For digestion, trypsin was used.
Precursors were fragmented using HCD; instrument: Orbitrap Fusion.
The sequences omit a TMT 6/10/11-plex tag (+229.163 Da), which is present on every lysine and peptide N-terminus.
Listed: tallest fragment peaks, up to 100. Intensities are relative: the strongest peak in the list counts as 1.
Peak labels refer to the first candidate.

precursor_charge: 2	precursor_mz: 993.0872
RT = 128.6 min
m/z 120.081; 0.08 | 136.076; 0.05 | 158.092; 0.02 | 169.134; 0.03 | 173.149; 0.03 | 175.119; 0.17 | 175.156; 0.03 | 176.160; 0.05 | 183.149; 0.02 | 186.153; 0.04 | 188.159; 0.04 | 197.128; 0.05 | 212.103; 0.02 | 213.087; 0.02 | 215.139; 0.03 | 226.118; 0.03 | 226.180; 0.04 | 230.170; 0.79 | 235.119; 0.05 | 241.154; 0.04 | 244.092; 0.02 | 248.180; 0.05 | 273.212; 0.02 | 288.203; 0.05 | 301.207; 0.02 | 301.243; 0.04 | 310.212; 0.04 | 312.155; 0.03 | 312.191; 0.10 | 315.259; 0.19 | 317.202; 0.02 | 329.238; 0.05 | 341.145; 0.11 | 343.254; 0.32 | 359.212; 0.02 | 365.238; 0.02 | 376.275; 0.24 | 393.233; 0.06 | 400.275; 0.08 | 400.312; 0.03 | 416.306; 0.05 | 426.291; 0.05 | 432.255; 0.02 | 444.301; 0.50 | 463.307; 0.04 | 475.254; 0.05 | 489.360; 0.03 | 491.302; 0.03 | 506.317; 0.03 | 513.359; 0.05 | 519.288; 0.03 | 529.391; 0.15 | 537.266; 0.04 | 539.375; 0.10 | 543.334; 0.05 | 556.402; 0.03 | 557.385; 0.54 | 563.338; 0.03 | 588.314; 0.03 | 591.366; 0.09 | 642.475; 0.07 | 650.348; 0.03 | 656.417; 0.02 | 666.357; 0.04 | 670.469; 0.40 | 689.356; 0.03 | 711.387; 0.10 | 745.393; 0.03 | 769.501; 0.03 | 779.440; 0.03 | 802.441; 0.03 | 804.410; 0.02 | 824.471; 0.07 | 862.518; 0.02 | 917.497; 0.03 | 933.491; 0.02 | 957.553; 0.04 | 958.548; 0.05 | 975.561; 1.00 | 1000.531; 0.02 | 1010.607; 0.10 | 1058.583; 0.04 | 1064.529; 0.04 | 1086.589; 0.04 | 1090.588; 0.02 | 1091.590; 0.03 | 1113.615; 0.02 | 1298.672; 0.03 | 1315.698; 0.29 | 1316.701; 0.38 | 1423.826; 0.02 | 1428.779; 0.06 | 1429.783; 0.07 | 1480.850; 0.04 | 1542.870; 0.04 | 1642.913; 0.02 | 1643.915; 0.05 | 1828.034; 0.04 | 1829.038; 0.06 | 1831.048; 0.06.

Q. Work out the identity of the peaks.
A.
immonium F 120.081
y1-NH3 158.092
int PV-CO 169.134
y1 175.119
int PV 197.128
int DP 213.087
int TI 215.139
int PQ 226.118
intact tag 230.170
int QD 244.092
y2 288.203
int PVL 310.212
int DPV 312.155
a1 315.259
int PQD 341.145
b1 343.254
a2 416.306
b2-H2O 426.291
y4 432.255
b2 444.301
y5 519.288
a3 529.391
int PQDPV 537.266
b3-H2O 539.375
b3 557.385
a4 642.475
int PQDPVL 650.348
y6 666.357
b4 670.469
y7 779.440
y9-H2O 957.553
y9 975.561
b7 1010.607
y10 1090.588
y10 isotope 1091.590
y12-NH3 1298.672
y12 1315.698
y12 isotope 1316.701
y13 1428.779
y13 isotope 1429.783
y15 1642.913
y15 isotope 1643.915

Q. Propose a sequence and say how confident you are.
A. {"LTIIPQDPVLFSGSLR": "99%"}